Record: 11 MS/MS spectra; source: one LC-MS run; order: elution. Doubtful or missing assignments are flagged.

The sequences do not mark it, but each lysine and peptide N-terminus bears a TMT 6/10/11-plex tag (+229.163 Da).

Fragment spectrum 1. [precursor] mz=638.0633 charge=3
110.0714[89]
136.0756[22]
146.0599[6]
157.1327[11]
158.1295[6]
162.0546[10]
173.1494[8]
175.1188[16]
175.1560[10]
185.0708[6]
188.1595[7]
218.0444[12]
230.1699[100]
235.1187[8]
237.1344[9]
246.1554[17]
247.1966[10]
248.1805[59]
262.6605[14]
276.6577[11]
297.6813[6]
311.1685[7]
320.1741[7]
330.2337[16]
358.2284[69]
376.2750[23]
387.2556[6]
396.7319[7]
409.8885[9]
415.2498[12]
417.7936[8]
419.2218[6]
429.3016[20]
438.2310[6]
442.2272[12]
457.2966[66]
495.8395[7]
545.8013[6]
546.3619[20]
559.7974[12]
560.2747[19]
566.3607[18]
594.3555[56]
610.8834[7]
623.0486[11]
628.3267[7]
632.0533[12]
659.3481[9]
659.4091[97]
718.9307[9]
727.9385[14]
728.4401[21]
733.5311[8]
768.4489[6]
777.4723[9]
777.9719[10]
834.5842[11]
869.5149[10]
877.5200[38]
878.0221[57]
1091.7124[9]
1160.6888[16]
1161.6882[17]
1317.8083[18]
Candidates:
#1 QVHPETGVTKK at M+1	99%
Modifications: only the fixed ones
From protein: Histone H2B (PF3D7_0714000, Q8IBV7)
Location: 44-54
Measured neutral mass: 1911.168 Da (M+1 peak)
Ions assigned: 110.07 (imm(H)), 230.17 (intact tag), 235.12 (int(HP)), 237.13 (int(VH)), 297.68 (b3++), 330.23 (a1), 358.23 (b1), 376.28 (y1), 417.79 (y3++), 429.30 (a2), 457.30 (b2), 495.84 (y5++), 546.36 (y6++), 566.36 (a3), 594.36 (b3), 610.88 (y7++), 632.05 (parent-NH3+++), 659.41 (y8++), 718.93 (y9-H2O++), 727.94 (y9++), 728.44 (y9++ isotope), 733.53 (y2), 768.45 (b10++), 777.47 (y10++), 777.97 (y10++ isotope), 834.58 (y3), 1091.71 (y6), 1317.81 (y8)

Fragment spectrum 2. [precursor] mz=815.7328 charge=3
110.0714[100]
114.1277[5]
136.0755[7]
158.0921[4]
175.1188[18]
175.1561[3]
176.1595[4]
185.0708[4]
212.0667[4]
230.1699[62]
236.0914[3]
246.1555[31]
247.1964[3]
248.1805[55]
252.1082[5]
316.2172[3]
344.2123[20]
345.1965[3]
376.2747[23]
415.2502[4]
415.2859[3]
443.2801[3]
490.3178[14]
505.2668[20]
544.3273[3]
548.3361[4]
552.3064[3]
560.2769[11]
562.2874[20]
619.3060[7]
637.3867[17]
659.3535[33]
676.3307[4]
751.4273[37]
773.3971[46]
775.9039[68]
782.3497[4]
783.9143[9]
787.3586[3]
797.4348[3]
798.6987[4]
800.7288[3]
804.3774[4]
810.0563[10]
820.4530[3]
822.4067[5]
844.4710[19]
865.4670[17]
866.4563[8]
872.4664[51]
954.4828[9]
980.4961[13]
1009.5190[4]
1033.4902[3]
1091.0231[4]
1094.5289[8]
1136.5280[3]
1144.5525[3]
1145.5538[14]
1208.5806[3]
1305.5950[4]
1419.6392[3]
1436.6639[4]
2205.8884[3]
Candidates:
#1 NVTDNVHNNNNNN(+0.98)NFNK	85%
#2 NVTDNVHNNNNN(+0.98)NNFNK	15%
Modifications: deamidation on N13
From protein: Uncharacterized protein (PF3D7_0714200, Q8IBV5)
Location: 745-761
Measured neutral mass: 2444.177 Da
Ions assigned, taking the likeliest candidate: 110.07 (imm(H)), 230.17 (intact tag), 252.11 (int(HN)), 316.22 (a1), 344.21 (b1), 376.27 (y1), 415.29 (a2), 443.28 (b2), 490.32 (y2), 505.27 (b7++), 544.33 (b3), 562.29 (b8++), 619.31 (b9++), 637.39 (y3), 659.35 (b4), 676.33 (b10++), 751.43 (y4), 773.40 (b5), 787.36 (y11++), 810.06 (parent-NH3+++), 844.47 (a6), 866.46 (y5), 872.47 (b6), 980.50 (y6), 1009.52 (b7), 1094.53 (y7), 1208.58 (y8), 1305.60 (y9-NH3), 1419.64 (y10-NH3), 1436.66 (y10)

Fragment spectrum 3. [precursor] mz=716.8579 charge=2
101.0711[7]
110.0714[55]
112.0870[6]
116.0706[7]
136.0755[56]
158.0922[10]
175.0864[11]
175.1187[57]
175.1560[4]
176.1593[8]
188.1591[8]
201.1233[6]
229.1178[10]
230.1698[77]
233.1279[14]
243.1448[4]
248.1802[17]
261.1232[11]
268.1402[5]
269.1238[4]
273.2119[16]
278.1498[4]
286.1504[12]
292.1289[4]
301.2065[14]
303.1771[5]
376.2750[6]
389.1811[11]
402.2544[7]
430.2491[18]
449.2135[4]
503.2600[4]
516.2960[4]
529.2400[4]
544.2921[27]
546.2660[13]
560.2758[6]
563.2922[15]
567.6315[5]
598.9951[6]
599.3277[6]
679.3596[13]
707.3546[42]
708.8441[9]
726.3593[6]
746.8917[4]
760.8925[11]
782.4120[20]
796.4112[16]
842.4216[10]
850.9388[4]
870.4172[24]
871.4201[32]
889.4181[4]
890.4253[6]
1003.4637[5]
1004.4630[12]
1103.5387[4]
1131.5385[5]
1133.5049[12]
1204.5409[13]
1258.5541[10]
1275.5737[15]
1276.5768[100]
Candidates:
#1 AENYYPYQR	99%
Modifications: only the fixed ones
From protein: Ring-infected erythrocyte surface antigen (PF3D7_0102200, Q8I0U6)
Location: 547-555
Measured neutral mass: 1431.701 Da
Ions assigned: 101.07 (imm(Q)), 112.09 (imm(R-NH3)), 136.08 (imm(Y)), 158.09 (y1-NH3), 175.12 (y1), 230.17 (intact tag), 273.21 (a1), 286.15 (y2-NH3), 301.21 (b1), 303.18 (y2), 389.18 (int(PYQ)), 402.25 (a2), 430.25 (b2), 449.21 (y3-NH3), 516.30 (a3), 544.29 (b3), 546.27 (y4-NH3), 563.29 (y4), 679.36 (a4), 707.35 (b4), 726.36 (y5), 842.42 (a5), 870.42 (b5), 889.42 (y6), 1003.46 (y7)

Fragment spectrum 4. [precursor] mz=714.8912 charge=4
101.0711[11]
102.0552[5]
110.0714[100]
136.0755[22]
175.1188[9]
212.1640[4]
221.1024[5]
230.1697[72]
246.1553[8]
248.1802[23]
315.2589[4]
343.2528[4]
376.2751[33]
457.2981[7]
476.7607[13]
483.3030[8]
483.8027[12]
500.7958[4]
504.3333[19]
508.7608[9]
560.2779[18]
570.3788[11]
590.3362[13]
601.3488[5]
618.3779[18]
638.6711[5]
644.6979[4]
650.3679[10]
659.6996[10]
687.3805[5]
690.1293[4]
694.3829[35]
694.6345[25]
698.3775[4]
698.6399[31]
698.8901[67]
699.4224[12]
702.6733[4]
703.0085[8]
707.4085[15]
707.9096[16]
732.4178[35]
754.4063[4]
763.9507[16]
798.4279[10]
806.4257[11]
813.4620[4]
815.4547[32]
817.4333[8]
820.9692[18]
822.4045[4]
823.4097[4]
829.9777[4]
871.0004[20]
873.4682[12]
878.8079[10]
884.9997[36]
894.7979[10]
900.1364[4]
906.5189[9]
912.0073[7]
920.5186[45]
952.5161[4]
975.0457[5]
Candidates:
#1 INIENNEKLNQAHM(+15.99)NNQK at M+1	99%
Modifications: oxidation on M14
From protein: AP-4 complex subunit epsilon, putative (PF3D7_0904100, Q8I3A8)
Location: 510-527
Measured neutral mass: 2855.536 Da (M+1 peak)
Ions assigned: 101.07 (imm(Q)), 102.06 (imm(E)), 110.07 (imm(H)), 230.17 (intact tag), 315.26 (a1), 343.25 (b1), 376.28 (y1), 457.30 (b2), 476.76 (y6-CH4SO++), 504.33 (y2), 508.76 (y6++), 570.38 (b3), 601.35 (y3-NH3), 618.38 (y3), 659.70 (b13+++), 698.64 (parent-CH4SO++++), 698.89 (b8-NH3++), 699.42 (b4), 707.41 (b8++), 707.91 (b8++ isotope), 732.42 (y4), 763.95 (b9++), 813.46 (b5), 815.45 (y5-CH4SO), 820.97 (b10++), 885.00 (b11++), 912.01 (b12-NH3++), 920.52 (b12++), 952.52 (parent+++)

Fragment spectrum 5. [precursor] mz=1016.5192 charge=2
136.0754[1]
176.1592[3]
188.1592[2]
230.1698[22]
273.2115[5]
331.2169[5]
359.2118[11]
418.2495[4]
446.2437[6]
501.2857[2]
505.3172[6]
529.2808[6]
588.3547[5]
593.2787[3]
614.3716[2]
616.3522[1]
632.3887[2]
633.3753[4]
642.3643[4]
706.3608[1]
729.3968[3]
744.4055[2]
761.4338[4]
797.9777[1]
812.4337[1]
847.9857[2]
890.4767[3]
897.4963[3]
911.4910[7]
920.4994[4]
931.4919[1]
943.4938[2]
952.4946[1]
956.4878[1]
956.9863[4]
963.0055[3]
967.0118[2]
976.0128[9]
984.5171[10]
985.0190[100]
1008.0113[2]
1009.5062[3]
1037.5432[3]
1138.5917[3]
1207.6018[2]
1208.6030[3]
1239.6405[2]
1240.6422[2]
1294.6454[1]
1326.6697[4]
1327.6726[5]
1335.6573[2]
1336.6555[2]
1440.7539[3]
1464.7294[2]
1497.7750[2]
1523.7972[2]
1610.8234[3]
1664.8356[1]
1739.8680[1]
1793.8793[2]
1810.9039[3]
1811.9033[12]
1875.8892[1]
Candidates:
#1 ESM(+15.99)ISTTFEQQKE	99%
Modifications: oxidation on M3
Measured neutral mass: 2031.024 Da
Ions assigned: 230.17 (intact tag), 331.22 (a1), 359.21 (b1), 418.25 (a2), 446.24 (b2), 505.32 (y2), 529.28 (b3-CH4SO), 593.28 (b3), 616.35 (y3-NH3), 633.38 (y3), 642.36 (b4-CH4SO), 706.36 (b4), 729.40 (b5-CH4SO), 744.41 (y4-NH3), 761.43 (y4), 890.48 (y5), 931.49 (b7-CH4SO), 984.52 (parent-CH4SO++), 1008.01 (parent-NH3++), 1037.54 (y6), 1138.59 (y7), 1207.60 (b9-CH4SO), 1208.60 (b9-CH4SO isotope), 1239.64 (y8), 1240.64 (y8 isotope), 1326.67 (y9), 1327.67 (y9 isotope), 1335.66 (b10-CH4SO), 1336.66 (b10-CH4SO isotope)

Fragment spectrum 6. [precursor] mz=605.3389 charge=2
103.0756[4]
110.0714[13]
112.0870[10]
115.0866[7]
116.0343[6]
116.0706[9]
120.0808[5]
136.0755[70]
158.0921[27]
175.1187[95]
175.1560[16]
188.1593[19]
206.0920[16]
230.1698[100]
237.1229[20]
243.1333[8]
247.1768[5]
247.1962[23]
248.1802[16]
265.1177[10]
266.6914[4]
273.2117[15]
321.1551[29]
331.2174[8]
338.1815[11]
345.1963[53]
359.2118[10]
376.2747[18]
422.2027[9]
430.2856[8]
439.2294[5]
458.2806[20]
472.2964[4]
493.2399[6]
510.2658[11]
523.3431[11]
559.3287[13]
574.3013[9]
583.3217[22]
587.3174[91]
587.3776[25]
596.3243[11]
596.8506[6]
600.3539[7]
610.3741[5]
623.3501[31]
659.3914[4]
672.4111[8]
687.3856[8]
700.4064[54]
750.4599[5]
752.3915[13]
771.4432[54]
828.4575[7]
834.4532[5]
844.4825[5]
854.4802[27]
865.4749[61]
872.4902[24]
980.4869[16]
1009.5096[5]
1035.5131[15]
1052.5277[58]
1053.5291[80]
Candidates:
#1 DLEIATYR	75%
#2 DIEIATYR	20%
Measured neutral mass: 1208.663 Da
Ions assigned, taking the likeliest candidate: 112.09 (imm(R-NH3)), 136.08 (imm(Y)), 158.09 (y1-NH3), 175.12 (y1), 230.17 (intact tag), 237.12 (int(TY-CO)), 243.13 (int(LE)), 265.12 (int(TY)), 321.16 (y2-NH3), 338.18 (y2), 345.20 (b1), 422.20 (y3-NH3), 430.29 (a2), 439.23 (y3), 458.28 (b2), 493.24 (y4-NH3), 510.27 (y4), 559.33 (a3), 587.32 (b3), 623.35 (y5), 672.41 (a4), 700.41 (b4), 752.39 (y6), 771.44 (b5), 854.48 (b6-H2O), 865.47 (y7), 872.49 (b6)

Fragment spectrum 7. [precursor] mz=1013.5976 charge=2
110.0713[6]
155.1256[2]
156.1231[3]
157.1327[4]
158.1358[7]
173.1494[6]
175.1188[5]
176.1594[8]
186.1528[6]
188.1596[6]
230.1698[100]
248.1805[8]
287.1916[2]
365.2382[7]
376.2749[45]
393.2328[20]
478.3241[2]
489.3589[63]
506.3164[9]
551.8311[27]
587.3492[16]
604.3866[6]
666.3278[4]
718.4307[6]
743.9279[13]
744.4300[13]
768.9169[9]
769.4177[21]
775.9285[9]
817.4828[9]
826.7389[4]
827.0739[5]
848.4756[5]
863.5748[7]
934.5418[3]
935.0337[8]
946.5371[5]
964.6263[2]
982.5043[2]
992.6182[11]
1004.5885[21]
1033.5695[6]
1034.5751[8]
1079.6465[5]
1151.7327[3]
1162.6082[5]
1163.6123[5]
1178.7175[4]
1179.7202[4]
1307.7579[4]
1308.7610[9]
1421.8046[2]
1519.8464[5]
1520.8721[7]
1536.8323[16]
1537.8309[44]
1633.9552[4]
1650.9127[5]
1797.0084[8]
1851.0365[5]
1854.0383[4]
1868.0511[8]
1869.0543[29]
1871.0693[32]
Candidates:
#1 YIKESVENDIK at M+1	99%
Modifications: only the fixed ones
From protein: Merozoite surface protein 1 (MSP1, Q8I0U8)
Location: 1429-1439
Measured neutral mass: 2025.181 Da (M+1 peak)
Ions assigned: 230.17 (intact tag), 365.24 (a1), 376.27 (y1), 393.23 (b1), 478.32 (a2), 489.36 (y2), 506.32 (b2), 604.39 (y3), 718.43 (y4), 768.92 (b9++), 769.42 (b9++ isotope), 863.57 (b3), 946.54 (y6), 964.63 (a4), 992.62 (b4), 1004.59 (parent-NH3++), 1033.57 (y7), 1034.58 (y7 isotope), 1079.65 (b5), 1162.61 (y8), 1163.61 (y8 isotope), 1178.72 (b6), 1179.72 (b6 isotope), 1307.76 (b7), 1308.76 (b7 isotope), 1421.80 (b8), 1536.83 (b9), 1537.83 (b9 isotope)

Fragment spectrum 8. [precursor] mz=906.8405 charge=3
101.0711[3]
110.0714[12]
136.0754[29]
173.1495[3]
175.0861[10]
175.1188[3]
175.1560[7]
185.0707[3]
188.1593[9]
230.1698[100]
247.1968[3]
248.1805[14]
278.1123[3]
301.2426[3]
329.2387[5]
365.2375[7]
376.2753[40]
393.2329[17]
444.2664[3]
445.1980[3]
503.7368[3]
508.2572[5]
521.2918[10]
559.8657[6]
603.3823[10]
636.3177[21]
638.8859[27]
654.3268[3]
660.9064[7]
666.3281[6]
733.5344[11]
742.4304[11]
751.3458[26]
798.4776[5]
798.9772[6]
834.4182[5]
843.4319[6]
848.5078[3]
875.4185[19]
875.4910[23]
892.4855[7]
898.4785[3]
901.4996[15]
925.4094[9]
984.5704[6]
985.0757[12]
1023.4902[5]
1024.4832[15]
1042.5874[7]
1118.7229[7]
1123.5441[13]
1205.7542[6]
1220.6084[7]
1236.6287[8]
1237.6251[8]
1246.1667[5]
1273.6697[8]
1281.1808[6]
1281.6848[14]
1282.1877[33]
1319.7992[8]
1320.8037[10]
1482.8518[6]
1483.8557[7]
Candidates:
#1 YQDN(+0.98)SSVVLYNSGTNIKK	99%
Modifications: deamidation on N4
From protein: Kelch domain-containing protein, putative (PF3D7_1468100, Q8IKF6)
Location: 1349-1366
Measured neutral mass: 2717.500 Da
Ions assigned: 101.07 (imm(Q)), 136.08 (imm(Y)), 230.17 (intact tag), 365.24 (a1), 376.28 (y1), 393.23 (b1), 521.29 (b2), 559.87 (y6++), 603.38 (y7++), 636.32 (b3), 733.53 (y2), 751.35 (b4), 798.48 (y10++), 798.98 (y10++ isotope), 925.41 (b6), 984.57 (y14++), 985.08 (y14++ isotope), 1024.48 (b7), 1118.72 (y6), 1123.54 (b8), 1205.75 (y7), 1236.63 (b9), 1237.63 (b9 isotope), 1319.80 (y8), 1320.80 (y8 isotope), 1482.85 (y9), 1483.86 (y9 isotope)

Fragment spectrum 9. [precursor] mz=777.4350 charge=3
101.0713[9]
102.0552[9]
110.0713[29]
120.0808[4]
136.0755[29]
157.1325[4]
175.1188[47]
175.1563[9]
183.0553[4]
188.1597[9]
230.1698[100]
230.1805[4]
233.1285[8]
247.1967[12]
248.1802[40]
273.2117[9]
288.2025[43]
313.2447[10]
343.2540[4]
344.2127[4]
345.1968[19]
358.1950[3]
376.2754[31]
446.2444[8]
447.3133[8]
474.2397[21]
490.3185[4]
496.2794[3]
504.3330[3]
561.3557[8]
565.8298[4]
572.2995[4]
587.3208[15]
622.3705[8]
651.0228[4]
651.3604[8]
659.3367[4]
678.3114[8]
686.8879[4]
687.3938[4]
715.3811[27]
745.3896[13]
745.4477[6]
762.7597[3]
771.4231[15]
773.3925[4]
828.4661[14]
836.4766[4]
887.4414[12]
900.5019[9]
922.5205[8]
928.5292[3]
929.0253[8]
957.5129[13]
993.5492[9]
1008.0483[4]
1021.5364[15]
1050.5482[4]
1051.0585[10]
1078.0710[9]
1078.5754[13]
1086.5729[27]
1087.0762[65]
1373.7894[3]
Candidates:
#1 DELQIEEIKNQNEIR at M+1	99%
Modifications: only the fixed ones
From protein: Translational activator GCN1, putative (PF3D7_1305300, C0H5A0)
Location: 1087-1101
Measured neutral mass: 2329.283 Da (M+1 peak)
Ions assigned: 101.07 (imm(Q)), 102.06 (imm(E)), 175.12 (y1), 230.17 (intact tag), 288.20 (y2), 345.20 (b1), 446.24 (a2), 474.24 (b2), 565.83 (y7++), 587.32 (b3), 622.37 (y8++), 659.34 (y5), 686.89 (y9++), 687.39 (y9++ isotope), 715.38 (b4), 771.42 (parent-NH3+++), 773.39 (y6), 828.47 (b5), 928.53 (y13++), 929.03 (y13++ isotope), 957.51 (b6), 1021.54 (b13++), 1078.07 (b14++), 1078.58 (b14++ isotope), 1086.57 (b7)

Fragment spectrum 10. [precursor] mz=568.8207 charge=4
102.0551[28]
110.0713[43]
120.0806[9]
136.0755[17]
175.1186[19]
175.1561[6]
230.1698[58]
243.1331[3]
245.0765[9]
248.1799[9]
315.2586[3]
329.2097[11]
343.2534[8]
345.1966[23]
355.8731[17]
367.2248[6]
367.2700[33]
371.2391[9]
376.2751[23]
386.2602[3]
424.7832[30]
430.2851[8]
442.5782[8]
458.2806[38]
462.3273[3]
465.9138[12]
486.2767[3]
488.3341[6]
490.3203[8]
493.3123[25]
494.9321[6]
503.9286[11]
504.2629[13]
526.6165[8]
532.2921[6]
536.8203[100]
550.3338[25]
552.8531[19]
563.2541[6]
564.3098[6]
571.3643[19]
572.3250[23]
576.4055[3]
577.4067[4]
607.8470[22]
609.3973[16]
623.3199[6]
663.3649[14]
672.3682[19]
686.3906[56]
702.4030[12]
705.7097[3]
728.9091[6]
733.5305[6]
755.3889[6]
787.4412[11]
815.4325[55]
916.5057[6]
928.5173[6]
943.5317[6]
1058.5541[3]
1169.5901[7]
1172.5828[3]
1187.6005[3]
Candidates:
#1 DIIDEIEDNHDKK at M+1	99%
Modifications: only the fixed ones
From protein: Glutamate dehydrogenase (gdh, Q9NGT0)
Location: 516-528
Measured neutral mass: 2271.254 Da (M+1 peak)
Ions assigned: 102.06 (imm(E)), 110.07 (imm(H)), 230.17 (intact tag), 243.13 (int(EI)), 245.08 (int(DE)), 329.21 (y4+++), 345.20 (b1), 367.22 (y5+++), 367.27 (y2++), 376.28 (y1), 424.78 (y3++), 430.29 (a2), 458.28 (b2), 486.28 (y8+++), 493.31 (y4++), 550.33 (y5++), 564.31 (parent-NH3++++), 571.36 (b3), 607.85 (y6++), 663.36 (y7-H2O++), 672.37 (y7++), 686.39 (b4), 728.91 (y8++), 733.53 (y2), 787.44 (a5), 815.43 (b5), 928.52 (b6), 1172.58 (b8)

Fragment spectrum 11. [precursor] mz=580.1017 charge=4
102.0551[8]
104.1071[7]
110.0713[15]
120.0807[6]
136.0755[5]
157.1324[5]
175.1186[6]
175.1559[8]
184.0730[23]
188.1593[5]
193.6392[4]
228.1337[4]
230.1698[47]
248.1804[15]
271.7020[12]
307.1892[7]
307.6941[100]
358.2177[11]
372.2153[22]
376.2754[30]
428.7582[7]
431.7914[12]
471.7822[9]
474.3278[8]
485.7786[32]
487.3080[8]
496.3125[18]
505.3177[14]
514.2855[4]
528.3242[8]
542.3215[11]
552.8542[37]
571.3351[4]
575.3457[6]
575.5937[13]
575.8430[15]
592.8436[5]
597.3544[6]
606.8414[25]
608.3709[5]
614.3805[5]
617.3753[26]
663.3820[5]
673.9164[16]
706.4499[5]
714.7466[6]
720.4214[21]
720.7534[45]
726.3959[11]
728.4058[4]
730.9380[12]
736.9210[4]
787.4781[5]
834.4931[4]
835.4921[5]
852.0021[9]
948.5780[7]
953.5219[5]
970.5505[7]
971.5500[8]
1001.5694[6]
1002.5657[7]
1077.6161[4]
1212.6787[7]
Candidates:
#1 RIDELNLELEKEK at M+1	99%
Modifications: only the fixed ones
From protein: Uncharacterized protein (PF3D7_0710200, Q8IBY8)
Location: 1666-1678
Measured neutral mass: 2316.378 Da (M+1 peak)
Ions assigned: 102.06 (imm(E)), 193.64 (b1++), 228.13 (int(LN)), 230.17 (intact tag), 307.69 (b3++), 372.22 (b4++), 376.28 (y1), 428.76 (b5++), 431.79 (y3++), 485.78 (b6++), 487.31 (y2-H2O), 496.31 (y4++), 505.32 (y2), 542.32 (b7++), 552.85 (y5++), 575.35 (parent-H2O++++), 575.59 (parent-NH3++++), 575.84 (parent-NH3++++ isotope), 597.35 (b3-NH3), 606.84 (b8++), 608.37 (y6-H2O++), 614.38 (b3), 617.38 (y6++), 663.38 (b9++), 673.92 (y7++), 726.40 (b4-NH3), 730.94 (y8++), 787.48 (y9++), 852.00 (y10++), 953.52 (b6-NH3), 970.55 (b6), 971.55 (b6 isotope), 1212.68 (b8)

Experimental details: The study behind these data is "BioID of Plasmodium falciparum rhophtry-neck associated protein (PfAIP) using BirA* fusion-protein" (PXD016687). The biological material was derived from Plasmodium falciparum. Recorded for this sample: material: schizont-infected erythrocytes; genotype: PfAIP-2xFKBP-GFP with mCherry-FRB-BirA* ligase; extract: streptavidin enrichment of biotinylated proteins; method: TMT labelling, nanoLC-MS/MS Q Exactive Plus, positive DDA; mixed samples: rapalog-treated and untreated. Digestion protease: trypsin.